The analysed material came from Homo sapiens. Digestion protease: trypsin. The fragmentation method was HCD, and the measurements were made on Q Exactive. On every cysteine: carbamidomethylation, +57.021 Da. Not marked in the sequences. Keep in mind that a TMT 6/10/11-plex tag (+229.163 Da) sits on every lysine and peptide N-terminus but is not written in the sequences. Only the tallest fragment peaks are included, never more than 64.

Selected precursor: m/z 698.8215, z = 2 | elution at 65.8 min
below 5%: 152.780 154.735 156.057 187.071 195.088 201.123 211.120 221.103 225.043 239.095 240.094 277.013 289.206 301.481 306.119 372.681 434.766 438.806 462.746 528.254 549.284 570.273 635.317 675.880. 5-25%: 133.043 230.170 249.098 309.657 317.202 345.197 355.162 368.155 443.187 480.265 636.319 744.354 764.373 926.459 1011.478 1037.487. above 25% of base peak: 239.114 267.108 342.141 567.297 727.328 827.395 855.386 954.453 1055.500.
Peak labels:
ion	m/z
y3 +HEG	342.141
y4 +T	443.187
b1 +S	317.202
b2 +Y	480.265
b3 +S	567.297
b4 +C	727.328
b5 +Q	855.386
b6 +V	954.453
b7 +T	1055.500
y2-H2O	187.071
b3-H2O	549.284
b7-H2O	1037.487
a1	289.206
a5	827.395
a6	926.459
internal VT	201.123
internal TH-CO	211.120
internal TH-H2O	221.103
internal TH	239.114
internal HE-H2O	249.098
internal HE	267.108
internal THE	368.155
C(cam) immonium	133.043
cleaved tag	230.170
Call: SYSCQVTHEG
Match confidence: secure, 99%
Competing matches: n/a
Modified residues: only the fixed ones
Molecular formula: C55[13C]4H90N15[15N]O21S
Calculated mass: 1395.6292 Da
Error: -0.5 ppm
Intensity explained: 79%
Cleavages seen: 7 of 9
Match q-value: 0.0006
Neutral mass: 1395.628 Da
Order taken from the database: H8-G10